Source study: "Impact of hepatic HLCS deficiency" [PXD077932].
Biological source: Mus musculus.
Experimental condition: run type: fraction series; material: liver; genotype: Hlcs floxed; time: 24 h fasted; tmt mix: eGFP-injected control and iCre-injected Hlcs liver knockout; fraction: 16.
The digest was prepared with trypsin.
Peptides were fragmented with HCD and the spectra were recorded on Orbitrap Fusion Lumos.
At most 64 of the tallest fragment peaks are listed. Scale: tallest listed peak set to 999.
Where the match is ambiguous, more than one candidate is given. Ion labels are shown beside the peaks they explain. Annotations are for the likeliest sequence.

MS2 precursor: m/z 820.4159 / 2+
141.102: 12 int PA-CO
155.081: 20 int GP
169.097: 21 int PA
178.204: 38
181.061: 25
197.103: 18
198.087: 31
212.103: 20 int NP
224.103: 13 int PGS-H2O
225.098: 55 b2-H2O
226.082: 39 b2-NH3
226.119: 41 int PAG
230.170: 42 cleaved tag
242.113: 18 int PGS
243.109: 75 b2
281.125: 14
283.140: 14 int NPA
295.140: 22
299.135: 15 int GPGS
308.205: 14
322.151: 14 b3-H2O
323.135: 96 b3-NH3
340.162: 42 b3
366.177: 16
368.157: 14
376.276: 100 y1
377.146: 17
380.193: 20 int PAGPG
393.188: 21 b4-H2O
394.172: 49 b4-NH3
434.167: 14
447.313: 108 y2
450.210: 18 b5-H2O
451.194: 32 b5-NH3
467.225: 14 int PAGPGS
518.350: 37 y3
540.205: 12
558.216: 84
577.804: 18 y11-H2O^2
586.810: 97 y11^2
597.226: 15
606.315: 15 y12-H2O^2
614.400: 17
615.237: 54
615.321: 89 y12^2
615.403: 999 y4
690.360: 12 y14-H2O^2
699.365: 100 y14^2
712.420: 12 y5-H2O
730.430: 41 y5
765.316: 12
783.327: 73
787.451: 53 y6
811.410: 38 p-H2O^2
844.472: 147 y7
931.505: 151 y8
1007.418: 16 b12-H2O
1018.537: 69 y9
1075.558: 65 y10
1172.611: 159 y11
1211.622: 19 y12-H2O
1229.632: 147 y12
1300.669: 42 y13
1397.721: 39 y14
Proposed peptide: QNPAGPGSSGGDPAAK(tmt)
ID confidence: 0.99
Not ruled out: nothing close
Mods: a TMT 6/10/11-plex tag on K16
Formula: C65[13C]4H111N20[15N]O25
Monoisotopic mass: 1638.8165 Da
Error: +0.5 ppm
Protein match: PRKC apoptosis WT1 regulator protein (Pawr, Q925B0)
Organism: Mus musculus
Precursor neutral mass: 1638.817 Da
Stretches of unproven order: Q1-N2